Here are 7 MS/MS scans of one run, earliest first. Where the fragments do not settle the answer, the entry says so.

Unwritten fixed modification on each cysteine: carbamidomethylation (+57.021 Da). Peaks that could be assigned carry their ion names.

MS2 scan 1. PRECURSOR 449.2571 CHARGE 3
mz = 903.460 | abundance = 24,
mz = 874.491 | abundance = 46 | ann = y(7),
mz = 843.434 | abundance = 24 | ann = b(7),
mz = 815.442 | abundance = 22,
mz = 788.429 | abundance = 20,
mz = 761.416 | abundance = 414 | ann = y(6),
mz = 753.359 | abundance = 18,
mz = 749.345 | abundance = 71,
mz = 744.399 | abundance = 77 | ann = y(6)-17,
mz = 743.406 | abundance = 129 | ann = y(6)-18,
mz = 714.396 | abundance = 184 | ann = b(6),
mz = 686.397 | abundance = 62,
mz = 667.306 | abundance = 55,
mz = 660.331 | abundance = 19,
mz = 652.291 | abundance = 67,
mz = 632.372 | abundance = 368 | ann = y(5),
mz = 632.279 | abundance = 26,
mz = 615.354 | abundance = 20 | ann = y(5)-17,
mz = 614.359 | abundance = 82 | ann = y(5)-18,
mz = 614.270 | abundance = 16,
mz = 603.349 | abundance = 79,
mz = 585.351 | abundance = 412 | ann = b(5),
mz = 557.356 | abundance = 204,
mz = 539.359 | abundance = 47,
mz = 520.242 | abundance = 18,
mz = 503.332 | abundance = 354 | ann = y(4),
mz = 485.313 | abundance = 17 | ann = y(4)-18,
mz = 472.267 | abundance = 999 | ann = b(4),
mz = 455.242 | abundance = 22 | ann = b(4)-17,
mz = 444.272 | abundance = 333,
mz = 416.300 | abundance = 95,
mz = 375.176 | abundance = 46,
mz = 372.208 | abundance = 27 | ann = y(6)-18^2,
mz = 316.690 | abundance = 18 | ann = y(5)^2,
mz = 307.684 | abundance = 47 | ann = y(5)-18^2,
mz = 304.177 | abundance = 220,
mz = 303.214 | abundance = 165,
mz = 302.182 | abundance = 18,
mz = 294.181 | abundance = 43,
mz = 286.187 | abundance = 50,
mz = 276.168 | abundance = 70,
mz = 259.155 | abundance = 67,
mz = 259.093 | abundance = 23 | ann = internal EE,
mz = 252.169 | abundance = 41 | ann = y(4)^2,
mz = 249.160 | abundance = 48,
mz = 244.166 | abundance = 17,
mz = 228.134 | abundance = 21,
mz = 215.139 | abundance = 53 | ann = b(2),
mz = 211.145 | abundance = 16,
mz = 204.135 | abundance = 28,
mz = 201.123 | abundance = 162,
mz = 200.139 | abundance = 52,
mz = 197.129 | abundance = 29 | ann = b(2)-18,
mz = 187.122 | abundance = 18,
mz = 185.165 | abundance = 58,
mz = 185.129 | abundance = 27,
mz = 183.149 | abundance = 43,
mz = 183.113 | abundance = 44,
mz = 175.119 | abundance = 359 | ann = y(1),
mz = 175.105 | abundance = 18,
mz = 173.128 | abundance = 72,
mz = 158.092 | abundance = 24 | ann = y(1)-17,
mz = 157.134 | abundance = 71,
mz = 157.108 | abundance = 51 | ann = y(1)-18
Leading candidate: LTKELEEIKSR
Estimated probability: 65%
Other candidates: LTKELEEISKR [10%]
Two adjacent residues could be the other way round.
Precursor neutral mass: 1344.749 Da

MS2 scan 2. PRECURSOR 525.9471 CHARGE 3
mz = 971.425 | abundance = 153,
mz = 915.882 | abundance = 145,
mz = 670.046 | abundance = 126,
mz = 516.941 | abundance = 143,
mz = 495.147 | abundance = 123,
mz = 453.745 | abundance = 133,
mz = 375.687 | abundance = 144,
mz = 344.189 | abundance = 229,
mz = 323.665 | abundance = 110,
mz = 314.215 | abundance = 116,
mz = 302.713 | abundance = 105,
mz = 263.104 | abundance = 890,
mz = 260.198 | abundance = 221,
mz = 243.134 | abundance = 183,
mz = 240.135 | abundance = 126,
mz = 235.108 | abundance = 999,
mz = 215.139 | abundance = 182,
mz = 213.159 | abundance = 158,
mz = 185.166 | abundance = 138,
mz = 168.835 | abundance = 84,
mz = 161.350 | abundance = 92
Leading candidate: unknown
Precursor neutral mass: 1574.819 Da

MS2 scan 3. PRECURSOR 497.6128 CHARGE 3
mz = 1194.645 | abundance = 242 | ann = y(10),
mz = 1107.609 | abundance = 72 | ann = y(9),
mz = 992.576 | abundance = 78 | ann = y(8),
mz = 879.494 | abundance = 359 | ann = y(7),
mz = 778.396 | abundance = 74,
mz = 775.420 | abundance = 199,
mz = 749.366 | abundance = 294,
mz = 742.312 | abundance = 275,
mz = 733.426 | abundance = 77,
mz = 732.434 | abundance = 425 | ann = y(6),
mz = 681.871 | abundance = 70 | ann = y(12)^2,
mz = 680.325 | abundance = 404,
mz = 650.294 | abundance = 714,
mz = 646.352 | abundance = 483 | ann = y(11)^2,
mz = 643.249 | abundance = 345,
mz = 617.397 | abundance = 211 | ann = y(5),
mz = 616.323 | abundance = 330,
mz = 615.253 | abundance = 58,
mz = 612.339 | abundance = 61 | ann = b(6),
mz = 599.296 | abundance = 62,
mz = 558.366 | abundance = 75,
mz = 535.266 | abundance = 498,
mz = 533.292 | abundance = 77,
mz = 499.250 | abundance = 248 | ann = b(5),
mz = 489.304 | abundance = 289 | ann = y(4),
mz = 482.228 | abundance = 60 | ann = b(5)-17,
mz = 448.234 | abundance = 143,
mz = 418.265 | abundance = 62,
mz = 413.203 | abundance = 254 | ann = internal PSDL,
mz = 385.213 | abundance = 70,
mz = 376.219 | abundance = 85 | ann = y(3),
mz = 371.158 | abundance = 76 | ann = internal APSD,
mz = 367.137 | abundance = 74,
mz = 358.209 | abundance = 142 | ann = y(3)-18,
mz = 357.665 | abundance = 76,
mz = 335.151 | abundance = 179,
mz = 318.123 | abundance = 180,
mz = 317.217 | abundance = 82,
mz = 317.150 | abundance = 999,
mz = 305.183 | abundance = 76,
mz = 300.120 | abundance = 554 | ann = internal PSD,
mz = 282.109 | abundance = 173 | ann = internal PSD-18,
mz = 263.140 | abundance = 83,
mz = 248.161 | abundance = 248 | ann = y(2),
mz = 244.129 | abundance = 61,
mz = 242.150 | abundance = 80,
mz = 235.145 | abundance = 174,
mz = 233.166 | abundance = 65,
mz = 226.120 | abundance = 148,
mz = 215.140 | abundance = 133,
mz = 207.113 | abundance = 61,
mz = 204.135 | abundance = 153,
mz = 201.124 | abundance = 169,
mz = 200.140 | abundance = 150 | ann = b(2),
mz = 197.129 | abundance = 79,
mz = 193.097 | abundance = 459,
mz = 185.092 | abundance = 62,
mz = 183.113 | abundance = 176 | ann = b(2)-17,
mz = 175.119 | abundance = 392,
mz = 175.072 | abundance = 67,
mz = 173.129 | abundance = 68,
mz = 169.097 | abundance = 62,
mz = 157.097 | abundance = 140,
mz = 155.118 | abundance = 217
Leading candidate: KAPSDLFDKLQTK
Estimated probability: 99%
Modified residues: none
Formula: C67H111N17O21
Matched intensity: 35%
Precursor neutral mass: 1489.817 Da

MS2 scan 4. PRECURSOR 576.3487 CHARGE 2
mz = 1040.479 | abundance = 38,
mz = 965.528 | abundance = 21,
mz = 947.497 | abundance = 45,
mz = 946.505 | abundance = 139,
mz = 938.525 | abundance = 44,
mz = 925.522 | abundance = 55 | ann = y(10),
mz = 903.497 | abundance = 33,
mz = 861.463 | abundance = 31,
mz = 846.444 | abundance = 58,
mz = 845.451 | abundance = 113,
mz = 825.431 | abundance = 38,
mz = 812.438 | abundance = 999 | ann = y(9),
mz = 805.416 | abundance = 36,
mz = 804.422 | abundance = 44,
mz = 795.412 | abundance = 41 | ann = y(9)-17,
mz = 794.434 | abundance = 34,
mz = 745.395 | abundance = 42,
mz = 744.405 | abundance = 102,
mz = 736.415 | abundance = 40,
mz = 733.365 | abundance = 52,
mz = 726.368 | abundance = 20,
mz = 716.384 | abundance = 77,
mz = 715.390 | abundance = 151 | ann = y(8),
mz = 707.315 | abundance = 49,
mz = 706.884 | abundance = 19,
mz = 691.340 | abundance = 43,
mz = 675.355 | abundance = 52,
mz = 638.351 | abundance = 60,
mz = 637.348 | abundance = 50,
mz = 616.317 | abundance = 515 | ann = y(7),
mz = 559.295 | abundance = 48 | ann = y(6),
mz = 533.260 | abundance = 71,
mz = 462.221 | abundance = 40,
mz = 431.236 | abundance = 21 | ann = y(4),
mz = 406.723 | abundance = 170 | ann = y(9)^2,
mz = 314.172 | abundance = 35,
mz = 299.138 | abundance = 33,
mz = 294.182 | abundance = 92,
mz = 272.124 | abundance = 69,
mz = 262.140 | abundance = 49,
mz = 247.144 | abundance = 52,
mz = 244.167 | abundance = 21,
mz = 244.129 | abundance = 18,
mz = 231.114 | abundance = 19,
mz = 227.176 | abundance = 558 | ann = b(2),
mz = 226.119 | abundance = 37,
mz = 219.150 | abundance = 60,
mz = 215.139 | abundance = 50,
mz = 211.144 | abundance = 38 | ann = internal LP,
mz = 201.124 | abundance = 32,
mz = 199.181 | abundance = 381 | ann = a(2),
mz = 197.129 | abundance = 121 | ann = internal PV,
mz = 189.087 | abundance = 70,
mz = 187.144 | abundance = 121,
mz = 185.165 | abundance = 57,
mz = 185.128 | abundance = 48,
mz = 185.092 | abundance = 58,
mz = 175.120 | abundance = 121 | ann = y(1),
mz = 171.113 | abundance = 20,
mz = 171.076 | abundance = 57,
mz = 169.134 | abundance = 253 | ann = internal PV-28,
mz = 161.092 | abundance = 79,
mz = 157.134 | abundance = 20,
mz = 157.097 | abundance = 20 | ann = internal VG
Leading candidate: ILLPVGGAGAQR
Estimated probability: 99%
Modified residues: none
Formula: C51H90N16O14
Matched intensity: 58%
Precursor neutral mass: 1150.683 Da

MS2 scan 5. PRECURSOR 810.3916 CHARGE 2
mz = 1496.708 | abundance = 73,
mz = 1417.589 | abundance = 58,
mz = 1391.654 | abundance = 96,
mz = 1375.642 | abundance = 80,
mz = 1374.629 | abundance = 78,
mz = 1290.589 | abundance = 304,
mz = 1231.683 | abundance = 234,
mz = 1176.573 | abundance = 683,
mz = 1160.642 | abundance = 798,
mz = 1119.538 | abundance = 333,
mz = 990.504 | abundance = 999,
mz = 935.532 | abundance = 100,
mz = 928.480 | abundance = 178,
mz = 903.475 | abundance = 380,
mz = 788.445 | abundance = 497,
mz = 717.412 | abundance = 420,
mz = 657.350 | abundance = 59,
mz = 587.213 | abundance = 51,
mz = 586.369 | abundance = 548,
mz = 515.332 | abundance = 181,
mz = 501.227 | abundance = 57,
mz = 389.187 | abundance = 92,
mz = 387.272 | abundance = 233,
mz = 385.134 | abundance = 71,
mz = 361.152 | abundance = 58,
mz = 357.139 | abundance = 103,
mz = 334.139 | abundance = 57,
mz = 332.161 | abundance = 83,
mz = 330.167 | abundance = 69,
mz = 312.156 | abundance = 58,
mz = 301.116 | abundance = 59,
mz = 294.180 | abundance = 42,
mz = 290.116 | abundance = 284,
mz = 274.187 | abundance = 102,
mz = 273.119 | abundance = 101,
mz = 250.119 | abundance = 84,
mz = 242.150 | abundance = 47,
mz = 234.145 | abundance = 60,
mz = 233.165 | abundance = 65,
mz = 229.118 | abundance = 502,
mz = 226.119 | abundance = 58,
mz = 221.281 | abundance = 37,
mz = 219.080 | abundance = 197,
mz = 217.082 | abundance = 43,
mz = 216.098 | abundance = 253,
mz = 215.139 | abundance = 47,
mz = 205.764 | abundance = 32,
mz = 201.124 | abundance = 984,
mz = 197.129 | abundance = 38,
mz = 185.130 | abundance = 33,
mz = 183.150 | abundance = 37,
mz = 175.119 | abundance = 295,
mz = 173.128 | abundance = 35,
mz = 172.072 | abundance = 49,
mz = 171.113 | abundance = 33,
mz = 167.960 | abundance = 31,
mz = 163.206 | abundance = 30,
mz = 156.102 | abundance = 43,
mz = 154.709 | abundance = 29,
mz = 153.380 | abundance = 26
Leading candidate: none found
Precursor neutral mass: 1618.769 Da

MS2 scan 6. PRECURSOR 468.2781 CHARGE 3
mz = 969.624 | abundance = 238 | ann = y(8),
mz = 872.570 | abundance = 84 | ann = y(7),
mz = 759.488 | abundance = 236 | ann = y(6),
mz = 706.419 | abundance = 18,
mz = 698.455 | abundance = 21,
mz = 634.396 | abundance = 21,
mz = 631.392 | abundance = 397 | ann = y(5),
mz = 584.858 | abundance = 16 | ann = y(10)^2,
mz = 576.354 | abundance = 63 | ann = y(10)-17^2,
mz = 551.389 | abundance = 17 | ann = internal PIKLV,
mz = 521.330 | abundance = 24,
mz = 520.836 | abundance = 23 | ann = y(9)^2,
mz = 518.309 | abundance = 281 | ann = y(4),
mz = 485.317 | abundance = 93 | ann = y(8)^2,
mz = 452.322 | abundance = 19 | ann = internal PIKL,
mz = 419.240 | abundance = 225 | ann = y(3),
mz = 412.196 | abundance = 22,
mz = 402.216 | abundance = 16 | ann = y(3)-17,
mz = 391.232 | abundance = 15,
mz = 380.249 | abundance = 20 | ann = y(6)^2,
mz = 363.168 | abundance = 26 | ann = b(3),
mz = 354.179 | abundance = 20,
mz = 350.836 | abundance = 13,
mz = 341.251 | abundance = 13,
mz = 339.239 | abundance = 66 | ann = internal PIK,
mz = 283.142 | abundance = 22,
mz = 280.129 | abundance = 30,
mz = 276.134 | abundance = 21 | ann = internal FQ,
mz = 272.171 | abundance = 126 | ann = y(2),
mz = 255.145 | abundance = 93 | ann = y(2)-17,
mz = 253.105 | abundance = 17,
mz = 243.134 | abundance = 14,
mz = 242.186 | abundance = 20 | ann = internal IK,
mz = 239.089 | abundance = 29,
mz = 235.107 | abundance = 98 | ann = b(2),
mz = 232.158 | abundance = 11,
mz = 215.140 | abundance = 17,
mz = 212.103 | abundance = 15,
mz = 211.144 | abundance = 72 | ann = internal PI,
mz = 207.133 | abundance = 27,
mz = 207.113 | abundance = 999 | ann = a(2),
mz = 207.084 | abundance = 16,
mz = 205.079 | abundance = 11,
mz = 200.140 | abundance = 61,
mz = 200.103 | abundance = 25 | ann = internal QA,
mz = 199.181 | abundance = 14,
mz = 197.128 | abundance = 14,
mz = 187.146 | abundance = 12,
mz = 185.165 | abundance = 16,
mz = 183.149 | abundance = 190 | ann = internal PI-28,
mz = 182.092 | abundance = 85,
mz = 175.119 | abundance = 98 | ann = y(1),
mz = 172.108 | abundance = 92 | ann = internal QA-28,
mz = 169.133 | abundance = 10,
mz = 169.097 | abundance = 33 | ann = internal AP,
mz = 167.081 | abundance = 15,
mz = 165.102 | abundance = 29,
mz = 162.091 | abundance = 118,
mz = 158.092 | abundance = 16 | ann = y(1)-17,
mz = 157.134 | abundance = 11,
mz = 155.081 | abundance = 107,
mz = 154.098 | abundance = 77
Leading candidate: SFQAPIKLVFPR
Estimated probability: 99%
Modified residues: none
Formula: C68H107N17O15
Matched intensity: 80%
Precursor neutral mass: 1401.812 Da

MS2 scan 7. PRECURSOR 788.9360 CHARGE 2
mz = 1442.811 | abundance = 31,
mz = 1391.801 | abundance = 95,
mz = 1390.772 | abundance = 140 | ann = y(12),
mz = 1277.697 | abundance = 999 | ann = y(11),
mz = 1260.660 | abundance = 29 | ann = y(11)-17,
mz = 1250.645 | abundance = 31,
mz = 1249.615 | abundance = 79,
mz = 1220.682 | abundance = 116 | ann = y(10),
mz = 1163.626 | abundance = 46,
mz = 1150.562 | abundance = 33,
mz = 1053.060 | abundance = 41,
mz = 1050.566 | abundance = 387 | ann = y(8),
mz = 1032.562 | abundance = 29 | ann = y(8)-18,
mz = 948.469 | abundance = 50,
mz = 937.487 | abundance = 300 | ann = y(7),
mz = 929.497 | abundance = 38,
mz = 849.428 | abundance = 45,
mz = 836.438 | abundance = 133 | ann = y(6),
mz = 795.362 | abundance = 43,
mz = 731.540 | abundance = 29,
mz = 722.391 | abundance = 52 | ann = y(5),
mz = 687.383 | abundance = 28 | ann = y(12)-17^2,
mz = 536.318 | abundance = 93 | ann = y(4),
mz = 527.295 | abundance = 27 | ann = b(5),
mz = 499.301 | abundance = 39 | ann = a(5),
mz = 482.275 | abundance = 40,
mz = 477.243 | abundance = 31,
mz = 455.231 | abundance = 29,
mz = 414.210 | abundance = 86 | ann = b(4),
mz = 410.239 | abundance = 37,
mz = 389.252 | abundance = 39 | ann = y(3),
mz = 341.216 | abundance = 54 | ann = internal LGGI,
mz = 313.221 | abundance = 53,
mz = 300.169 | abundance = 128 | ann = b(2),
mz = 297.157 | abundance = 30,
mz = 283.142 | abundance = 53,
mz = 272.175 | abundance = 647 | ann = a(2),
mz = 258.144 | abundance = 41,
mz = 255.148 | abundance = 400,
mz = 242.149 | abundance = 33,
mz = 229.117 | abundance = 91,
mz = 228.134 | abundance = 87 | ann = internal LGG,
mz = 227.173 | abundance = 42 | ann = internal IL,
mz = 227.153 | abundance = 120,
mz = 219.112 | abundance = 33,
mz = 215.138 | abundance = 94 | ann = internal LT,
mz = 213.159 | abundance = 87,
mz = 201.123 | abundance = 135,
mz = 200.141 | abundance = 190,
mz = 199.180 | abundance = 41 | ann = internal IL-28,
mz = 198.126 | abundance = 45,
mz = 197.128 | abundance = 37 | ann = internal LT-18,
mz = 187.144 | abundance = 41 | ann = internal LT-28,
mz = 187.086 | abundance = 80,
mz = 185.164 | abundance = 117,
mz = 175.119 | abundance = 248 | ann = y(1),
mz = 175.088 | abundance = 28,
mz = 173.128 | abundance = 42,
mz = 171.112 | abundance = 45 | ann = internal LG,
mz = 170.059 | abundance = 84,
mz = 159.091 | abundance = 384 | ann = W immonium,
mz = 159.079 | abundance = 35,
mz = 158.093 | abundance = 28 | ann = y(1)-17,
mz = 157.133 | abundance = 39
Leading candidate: WLGGILTNWFTIR
Estimated probability: 99%
Modified residues: none
Formula: C77H113N19O17
Matched intensity: 64%
Precursor neutral mass: 1575.857 Da

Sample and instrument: The sample was digested using trypsin. Instrument used: Q Exactive. Fragmentation used: HCD.